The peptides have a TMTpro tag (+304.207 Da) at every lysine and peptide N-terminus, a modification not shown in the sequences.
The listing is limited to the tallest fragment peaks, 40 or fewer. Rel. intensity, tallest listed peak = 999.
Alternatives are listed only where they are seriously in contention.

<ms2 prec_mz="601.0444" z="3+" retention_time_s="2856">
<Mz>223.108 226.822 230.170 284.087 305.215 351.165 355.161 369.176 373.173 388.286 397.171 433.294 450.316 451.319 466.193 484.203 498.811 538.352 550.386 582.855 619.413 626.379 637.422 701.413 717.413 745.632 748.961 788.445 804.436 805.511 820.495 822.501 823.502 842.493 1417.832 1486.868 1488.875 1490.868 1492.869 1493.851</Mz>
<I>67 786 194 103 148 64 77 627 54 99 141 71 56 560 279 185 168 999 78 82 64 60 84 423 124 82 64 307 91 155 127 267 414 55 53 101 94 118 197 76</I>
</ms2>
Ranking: {"QKMPASVK": "confident, 99%"}
PTMs: only the fixed ones
Calculated mass: 1800.1113 Da
Intensity explained: 19%
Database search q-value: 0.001
Observed mass: 1800.111 Da
Order not fixed by the main ion series: Q1-K2, P4-A5
Interpreted peaks: cleaved tag (305.22), b2++ (433.29), y1 (451.32), b3++ (498.81), y2 (550.39), b5++ (582.86), y3-H2O (619.41), b6++ (626.38), y3 (637.42), y5 (805.51)

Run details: Peptides were produced with trypsin as the protease. Source instrument: Orbitrap Fusion Lumos.